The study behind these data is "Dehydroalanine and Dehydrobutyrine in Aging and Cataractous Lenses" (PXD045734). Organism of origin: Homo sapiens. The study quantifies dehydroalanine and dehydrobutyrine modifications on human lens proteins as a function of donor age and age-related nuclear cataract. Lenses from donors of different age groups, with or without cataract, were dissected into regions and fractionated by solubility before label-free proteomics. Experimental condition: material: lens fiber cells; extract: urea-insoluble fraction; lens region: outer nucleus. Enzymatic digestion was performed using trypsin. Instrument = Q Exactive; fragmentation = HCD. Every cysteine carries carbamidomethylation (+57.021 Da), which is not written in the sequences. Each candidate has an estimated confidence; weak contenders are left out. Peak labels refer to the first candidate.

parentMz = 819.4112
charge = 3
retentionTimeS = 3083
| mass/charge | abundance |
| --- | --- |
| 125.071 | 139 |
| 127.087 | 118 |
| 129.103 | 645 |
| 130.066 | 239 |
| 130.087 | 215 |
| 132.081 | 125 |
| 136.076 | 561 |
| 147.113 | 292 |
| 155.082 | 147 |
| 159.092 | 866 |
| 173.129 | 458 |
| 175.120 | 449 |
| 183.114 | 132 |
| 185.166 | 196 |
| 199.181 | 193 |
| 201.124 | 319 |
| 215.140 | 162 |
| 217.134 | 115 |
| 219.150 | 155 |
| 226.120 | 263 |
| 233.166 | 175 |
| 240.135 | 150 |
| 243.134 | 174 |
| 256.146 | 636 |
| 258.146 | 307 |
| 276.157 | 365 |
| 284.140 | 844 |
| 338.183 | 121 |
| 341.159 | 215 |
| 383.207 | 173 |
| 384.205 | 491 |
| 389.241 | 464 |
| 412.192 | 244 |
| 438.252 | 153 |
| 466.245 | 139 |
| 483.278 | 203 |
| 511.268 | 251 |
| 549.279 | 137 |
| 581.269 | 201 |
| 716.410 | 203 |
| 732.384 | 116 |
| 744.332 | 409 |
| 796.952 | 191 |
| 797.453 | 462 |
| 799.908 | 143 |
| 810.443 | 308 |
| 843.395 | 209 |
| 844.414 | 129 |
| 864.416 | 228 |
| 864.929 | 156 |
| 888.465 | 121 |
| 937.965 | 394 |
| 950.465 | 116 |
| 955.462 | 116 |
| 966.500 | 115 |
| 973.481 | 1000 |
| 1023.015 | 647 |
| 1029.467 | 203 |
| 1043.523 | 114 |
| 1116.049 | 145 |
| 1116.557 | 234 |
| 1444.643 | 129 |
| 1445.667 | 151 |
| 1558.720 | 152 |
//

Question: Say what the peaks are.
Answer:
mz,ion
973.481,y16++
159.092,immonium W
1023.015,y17++
129.103,y1-H2O+
389.241,y3+
937.965,y15++
276.157,y2+
258.146,y2-H2O+
147.113,y1+
226.120,b3+
511.268,b5+
1116.557,y18++ isotope
130.087,y1-NH3+
383.207,internal PWV
1116.049,y18++
799.908,y13++
966.500,y8+

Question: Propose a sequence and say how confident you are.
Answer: {"AGPWVAFEQSNFRGEMFILEK": "99%"}

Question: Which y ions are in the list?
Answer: y1, y2, y3, y8, y13, y15, y16, y17 and y18.

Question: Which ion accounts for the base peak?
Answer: You are looking at y16++ at m/z 973.481, which corresponds to the last 16 residues (AFEQSNFRGEMFILEK), charge 2+.

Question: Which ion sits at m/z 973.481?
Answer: m/z 973.481 represents y16++, namely the last 16 residues (AFEQSNFRGEMFILEK), charge 2+.

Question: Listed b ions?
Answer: b3 and b5.